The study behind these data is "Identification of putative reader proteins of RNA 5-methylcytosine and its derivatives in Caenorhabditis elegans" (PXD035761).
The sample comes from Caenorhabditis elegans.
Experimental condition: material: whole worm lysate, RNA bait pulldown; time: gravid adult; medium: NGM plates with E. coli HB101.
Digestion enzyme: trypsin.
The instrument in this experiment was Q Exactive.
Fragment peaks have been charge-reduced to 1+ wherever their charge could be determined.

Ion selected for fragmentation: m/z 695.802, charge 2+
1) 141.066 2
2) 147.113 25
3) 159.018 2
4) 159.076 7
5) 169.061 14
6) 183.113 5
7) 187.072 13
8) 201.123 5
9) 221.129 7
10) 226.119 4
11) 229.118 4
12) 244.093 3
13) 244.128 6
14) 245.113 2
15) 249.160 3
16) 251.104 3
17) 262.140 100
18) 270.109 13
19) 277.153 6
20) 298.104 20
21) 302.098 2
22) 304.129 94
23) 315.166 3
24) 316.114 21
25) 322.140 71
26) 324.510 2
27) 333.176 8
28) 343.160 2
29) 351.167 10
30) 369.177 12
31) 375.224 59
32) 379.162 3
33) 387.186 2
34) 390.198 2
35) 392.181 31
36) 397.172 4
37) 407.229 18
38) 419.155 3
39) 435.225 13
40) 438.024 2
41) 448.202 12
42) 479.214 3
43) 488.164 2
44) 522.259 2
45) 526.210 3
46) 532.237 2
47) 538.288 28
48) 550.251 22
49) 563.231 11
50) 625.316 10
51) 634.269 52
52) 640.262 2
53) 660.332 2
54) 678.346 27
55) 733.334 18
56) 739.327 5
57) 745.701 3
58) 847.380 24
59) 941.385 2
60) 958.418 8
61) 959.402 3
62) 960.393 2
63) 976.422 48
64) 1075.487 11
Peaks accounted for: y1 +K = 147.113, y2 +D = 262.140, y3 +A = 333.176, y4 +D = 448.202, y5 +D = 563.231, y6 +A = 634.269, y7 +V = 733.334, y8 +N = 847.380, y9 +E = 976.422, y10 +V = 1075.487, b2 +EG = 187.072, b3 +E = 316.114, y2-H2O = 244.128, y2-NH3 = 245.113, y3-H2O = 315.166, y9-H2O = 958.418, y9-NH3 = 959.402, b2-H2O = 169.061, b3-H2O = 298.104, b4-H2O = 397.172, b5-H2O = 526.210, b6-H2O = 640.262, b7-H2O = 739.327, a2 = 159.076, internal-EV-CO = 201.123, internal-EV = 229.118, internal-EN = 244.093, internal-ADD = 302.098, internal-VEN = 343.160
Interpretation: EGEVENVADDADK
Estimated confidence: high, 99%
Next best: none found
Chemical formula: C55H87N15O27
Monoisotopic mass: 1389.5896 Da
Intensity explained: 48%
Backbone bonds with an ion: 11 of 12
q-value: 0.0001
Protein: Heat shock protein 90 (hsp-90, Q18688)
Residues whose order the peaks leave open: E1-G2